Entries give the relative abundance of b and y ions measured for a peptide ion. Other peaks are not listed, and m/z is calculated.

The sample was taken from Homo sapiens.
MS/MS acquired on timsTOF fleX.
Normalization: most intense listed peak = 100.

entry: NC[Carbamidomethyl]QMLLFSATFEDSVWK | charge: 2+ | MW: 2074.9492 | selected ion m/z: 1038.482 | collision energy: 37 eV
Ion m/z;Int.;Annotation
403.1394;27;b3+
534.1799;46;b4+
647.2640;44;b5+
760.3480;40;b6+
763.3621;47;y6+
907.4164;100;b7+
910.4305;39;y7+
994.4485;20;b8+
1011.4782;42;y8+
1065.4856;67;b9+
1082.5153;48;y9+
1169.5474;50;y10+
1316.6157;36;y11+
1429.6998;8;y12+

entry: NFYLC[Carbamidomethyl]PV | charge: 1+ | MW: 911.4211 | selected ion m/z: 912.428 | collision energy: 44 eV
Ion m/z;Int.;Annotation
215.1390;51;y2+
262.1186;38;b2+
375.1697;96;y3+
425.1819;100;b3+
488.2537;75;y4+
538.2660;89;b4+
651.3171;45;y5+
698.2966;89;b5+
795.3494;25;b6+
798.3855;25;y6+

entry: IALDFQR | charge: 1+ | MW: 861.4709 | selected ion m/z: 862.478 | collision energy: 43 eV
Ion m/z;Int.;Annotation
298.2125;62;b3+
413.2395;21;b4+
450.2459;100;y3+
560.3079;60;b5+
565.2729;43;y4+
678.3569;60;y5+
688.3665;19;b6+

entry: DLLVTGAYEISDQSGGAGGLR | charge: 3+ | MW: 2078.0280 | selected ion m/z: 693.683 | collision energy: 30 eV
Ion m/z;Int.;Annotation
342.2024;73;b3+
402.2459;100;y4+
441.2708;34;b4+
473.2831;55;y5+
502.7414;98;y11++
530.3045;27;y6+
542.3184;30;b5+
587.3260;47;y7+
599.3399;30;b6+
623.8047;67;y13++
670.3770;42;b7+
674.3580;38;y8+
769.3657;67;y16++
802.4166;33;y9+
819.8895;55;y17++
833.4404;23;b8+
869.4238;64;y18++
917.4435;39;y10+
962.4829;23;b9+
1004.4756;24;y11+
1075.5670;7;b10+
1117.5596;31;y12+
1246.6022;17;y13+

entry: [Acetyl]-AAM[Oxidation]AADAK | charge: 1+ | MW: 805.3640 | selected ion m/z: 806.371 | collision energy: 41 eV
Ion m/z;Int.;Annotation
218.1499;54;y2+
332.1275;100;b3+
333.1768;95;y3+
474.2017;92;b5+
589.2286;93;b6+
660.2657;45;b7+

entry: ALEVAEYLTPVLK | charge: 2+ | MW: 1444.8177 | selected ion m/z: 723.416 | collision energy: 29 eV
Ion m/z;Int.;Annotation
314.1711;58;b3+
413.2395;47;b4+
456.3181;54;y4+
484.2766;37;b5+
557.3657;100;y5+
613.3192;31;b6+
670.4498;13;y6+
776.3825;36;b7+
833.5131;46;y7+
889.4666;42;b8+
962.5557;37;y8+
990.5142;24;b9+
1033.5928;67;y9+
1132.6613;5;y10+
1186.6354;16;b11+
1261.7039;24;y11+
1299.7195;10;b12+

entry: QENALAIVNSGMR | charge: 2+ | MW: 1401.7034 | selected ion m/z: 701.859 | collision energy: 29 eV
Ion m/z;Int.;Annotation
372.1514;28;b3+
443.1885;39;b4+
450.2129;18;y4+
556.2725;48;b5+
564.2559;34;y5+
627.3097;18;b6+
663.3243;12;y6+
740.3937;14;b7+
776.4083;67;y7+
847.4454;100;y8+
953.5051;14;b9+
960.5295;10;y9+
1031.5667;17;y10+
1040.5371;21;b10+
1145.6095;16;y11+
1274.6521;23;y12+

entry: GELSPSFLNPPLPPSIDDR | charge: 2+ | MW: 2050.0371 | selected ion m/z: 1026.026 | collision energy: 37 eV
Ion m/z;Int.;Annotation
571.2722;71;b6+
799.3945;96;y7+
831.4247;99;b8+
945.4677;81;b9+
1106.5841;100;y10+
1220.6270;39;y11+
1252.6572;78;b12+

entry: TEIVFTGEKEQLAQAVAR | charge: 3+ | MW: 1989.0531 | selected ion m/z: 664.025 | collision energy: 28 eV
Ion m/z;Int.;Annotation
231.0975;30;b2+
344.1816;59;b3+
345.2245;10;y3+
416.2616;38;y4+
428.7536;15;y8++
443.2500;50;b4+
493.2749;13;y9++
544.3202;69;y5+
557.3224;20;y10++
567.7875;27;b10++
590.3184;21;b5+
615.3573;56;y6+
621.8437;24;y11++
631.8168;25;b11++
650.3544;38;y12++
688.3588;37;b12++
691.3661;17;b6+
700.8782;84;y13++
723.8774;25;b13++
728.4413;12;y7+
748.3876;30;b7+
774.4125;100;y14++
787.9067;16;b14++
823.4252;11;b15++
823.9467;93;y15++
856.4999;12;y8+
877.4302;8;b8+
880.4887;81;y16++
945.0100;18;y17++
985.5425;9;y9+
1005.5251;19;b9+
1113.6375;12;y10+
1134.5677;5;b10+
1262.6263;24;b11+
1299.7015;12;y12+
1375.7103;16;b12+

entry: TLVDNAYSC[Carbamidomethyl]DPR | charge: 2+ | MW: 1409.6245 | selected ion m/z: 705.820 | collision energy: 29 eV
Ion m/z;Int.;Annotation
272.1717;100;y2+
314.2074;92;b3+
429.2344;95;b4+
543.2773;49;b5+
614.3144;31;b6+
634.2614;71;y5+
777.3777;99;b7+
797.3246;37;y6+
868.3618;66;y7+
982.4047;28;y8+
1097.4316;32;y9+
1139.4674;50;b10+
1196.5001;45;y10+

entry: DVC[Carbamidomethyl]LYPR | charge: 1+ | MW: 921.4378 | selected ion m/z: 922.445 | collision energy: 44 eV
Ion m/z;Int.;Annotation
375.1333;100;b3+
488.2173;38;b4+
548.3191;86;y4+
651.2807;75;b5+
807.4182;71;y6+

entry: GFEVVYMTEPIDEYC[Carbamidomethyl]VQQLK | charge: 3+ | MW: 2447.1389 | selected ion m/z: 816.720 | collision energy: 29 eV
Ion m/z;Int.;Annotation
334.1397;77;b3+
388.2554;60;y3+
433.2082;55;b4+
469.7419;89;y7++
516.3140;67;y4+
532.2766;90;b5+
534.2631;87;y8++
591.7766;72;y9++
615.3824;40;y5+
695.3399;65;b6+
696.8450;100;y11++
761.3663;76;y12++
775.4131;45;y6+
811.8901;64;y13++
826.3804;38;b7+
877.4104;60;y14++
927.4280;45;b8+
938.4764;42;y7+
958.9421;78;y15++
1008.4763;24;y16++
1056.4707;67;b9+
1058.0105;62;y17++
1067.5190;29;y8+
1182.5459;50;y9+
1392.6827;30;y11+

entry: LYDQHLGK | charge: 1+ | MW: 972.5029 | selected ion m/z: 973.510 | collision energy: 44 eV
Ion m/z;Int.;Annotation
204.1343;49;y2+
454.2773;78;y4+
582.3358;93;y5+
657.2991;41;b5+
697.3628;100;y6+
770.3832;75;b6+
827.4046;16;b7+
860.4261;71;y7+